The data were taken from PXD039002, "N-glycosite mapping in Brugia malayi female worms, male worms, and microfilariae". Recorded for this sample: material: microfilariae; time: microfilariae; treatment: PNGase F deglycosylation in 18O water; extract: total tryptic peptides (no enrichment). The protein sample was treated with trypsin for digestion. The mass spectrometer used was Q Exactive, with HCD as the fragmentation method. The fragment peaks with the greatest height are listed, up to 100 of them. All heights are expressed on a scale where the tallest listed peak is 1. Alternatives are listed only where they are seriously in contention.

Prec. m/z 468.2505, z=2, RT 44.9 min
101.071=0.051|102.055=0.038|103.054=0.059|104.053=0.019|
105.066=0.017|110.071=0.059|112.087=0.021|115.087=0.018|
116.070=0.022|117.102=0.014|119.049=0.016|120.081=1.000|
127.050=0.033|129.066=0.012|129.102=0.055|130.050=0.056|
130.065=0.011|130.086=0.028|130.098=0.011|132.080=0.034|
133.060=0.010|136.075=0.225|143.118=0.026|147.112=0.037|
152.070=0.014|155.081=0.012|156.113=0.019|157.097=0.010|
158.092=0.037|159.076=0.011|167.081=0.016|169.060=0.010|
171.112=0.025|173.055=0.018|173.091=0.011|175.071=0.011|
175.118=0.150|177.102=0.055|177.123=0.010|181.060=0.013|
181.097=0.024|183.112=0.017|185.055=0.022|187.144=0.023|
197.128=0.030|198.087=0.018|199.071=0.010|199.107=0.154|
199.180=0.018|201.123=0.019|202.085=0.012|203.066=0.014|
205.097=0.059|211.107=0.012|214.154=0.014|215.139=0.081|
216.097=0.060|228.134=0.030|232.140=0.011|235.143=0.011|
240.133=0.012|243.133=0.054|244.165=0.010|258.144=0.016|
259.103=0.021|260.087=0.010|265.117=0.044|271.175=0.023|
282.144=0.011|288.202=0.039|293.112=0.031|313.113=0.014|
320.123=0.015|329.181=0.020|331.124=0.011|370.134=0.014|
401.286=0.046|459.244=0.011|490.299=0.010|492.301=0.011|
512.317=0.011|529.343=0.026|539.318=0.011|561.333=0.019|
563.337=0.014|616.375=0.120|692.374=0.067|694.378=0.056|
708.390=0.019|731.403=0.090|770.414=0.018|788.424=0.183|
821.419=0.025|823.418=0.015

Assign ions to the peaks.
175.118 -> y1; 288.202 -> y2; 401.286 -> y3; 529.343 -> y4; 616.375 -> y5; 731.403 -> y6; 788.424 -> y7; 205.097 -> b2; 320.123 -> b3; 158.092 -> y1-NH3; 271.175 -> y2-NH3; 512.317 -> y4-NH3; 770.414 -> y7-H2O; 177.102 -> a2; 459.244 -> parent-H2O(2+); 173.055 -> int. GD; 175.071 -> int. DS-CO; 185.055 -> int. DS-H2O; 198.087 -> int. SQ-H2O; 203.066 -> int. DS; 216.097 -> int. SQ; 260.087 -> int. GDS; 313.113 -> int. DSQ-H2O; 329.181 -> int. SQL; 331.124 -> int. DSQ; 101.071 -> immonium Q; 112.087 -> immonium R-NH3; 120.081 -> immonium F

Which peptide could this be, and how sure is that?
{"FGDSQLIR": "99%"}

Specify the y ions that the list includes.
y1, y2, y3, y4, y5, y6 and y7.

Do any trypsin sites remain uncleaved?
Zero missed sites.

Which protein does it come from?
BMA-DDB-1, isoform e (Bma-ddb-1, A0A1P6C4B3), residues 331 to 338.

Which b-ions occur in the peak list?
b2 and b3.